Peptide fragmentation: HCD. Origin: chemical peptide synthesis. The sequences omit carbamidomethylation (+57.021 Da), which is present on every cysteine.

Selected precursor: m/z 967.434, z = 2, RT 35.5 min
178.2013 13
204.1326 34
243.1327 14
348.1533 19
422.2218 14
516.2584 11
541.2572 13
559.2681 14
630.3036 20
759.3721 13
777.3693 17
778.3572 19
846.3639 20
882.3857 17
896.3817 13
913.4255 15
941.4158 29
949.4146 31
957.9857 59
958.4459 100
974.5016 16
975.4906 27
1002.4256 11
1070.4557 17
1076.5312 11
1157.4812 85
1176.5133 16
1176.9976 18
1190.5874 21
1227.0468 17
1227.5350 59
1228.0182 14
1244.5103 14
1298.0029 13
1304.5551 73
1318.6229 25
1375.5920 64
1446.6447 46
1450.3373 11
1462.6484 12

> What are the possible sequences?
LESSAAAFSEYSDDASVGK
Confidence: 0.99

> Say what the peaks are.
y11	1157.4812
y12	1304.5551
y13	1375.5920
y2	204.1326
y9	941.4158
b7	630.3036
y17(2+)	846.3639
y8	778.3572
b8	777.3693
y10	1070.4557
b2	243.1327
b6	559.2681
b6-18	541.2572

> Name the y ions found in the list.
y2, y8, y9, y10, y11, y12, y13 and y17.

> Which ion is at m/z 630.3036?
Assignment for m/z 630.3036: b7, i.e. the first 7 residues (LESSAAA), charge 1+.

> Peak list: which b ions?
b2, b6, b7 and b8.